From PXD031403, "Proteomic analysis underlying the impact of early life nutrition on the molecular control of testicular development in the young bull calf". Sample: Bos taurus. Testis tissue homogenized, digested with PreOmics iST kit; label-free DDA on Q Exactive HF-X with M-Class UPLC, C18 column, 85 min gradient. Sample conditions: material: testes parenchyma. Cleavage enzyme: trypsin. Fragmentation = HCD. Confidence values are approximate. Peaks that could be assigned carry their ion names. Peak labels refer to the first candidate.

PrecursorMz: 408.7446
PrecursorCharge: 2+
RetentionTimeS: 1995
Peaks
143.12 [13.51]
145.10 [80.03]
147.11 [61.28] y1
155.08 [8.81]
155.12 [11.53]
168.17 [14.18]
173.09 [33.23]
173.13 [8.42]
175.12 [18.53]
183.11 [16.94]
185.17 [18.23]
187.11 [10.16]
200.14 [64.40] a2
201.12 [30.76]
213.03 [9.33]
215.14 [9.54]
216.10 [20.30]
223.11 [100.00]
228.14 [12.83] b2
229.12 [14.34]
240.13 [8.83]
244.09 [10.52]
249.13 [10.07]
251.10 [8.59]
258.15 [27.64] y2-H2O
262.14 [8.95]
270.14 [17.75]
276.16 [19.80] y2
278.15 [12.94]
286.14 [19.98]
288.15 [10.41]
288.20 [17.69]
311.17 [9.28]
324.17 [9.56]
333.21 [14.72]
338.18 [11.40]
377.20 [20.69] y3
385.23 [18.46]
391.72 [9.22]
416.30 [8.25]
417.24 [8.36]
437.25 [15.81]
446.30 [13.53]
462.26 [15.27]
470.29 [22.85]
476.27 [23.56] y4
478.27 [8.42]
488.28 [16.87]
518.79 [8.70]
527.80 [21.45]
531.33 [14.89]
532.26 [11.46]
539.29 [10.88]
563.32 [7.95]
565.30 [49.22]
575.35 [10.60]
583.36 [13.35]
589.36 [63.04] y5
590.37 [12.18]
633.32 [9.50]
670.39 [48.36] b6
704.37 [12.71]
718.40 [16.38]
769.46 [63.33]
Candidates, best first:
1. NILVTEK (confidence 75%)
Precursor neutral mass: 815.475 Da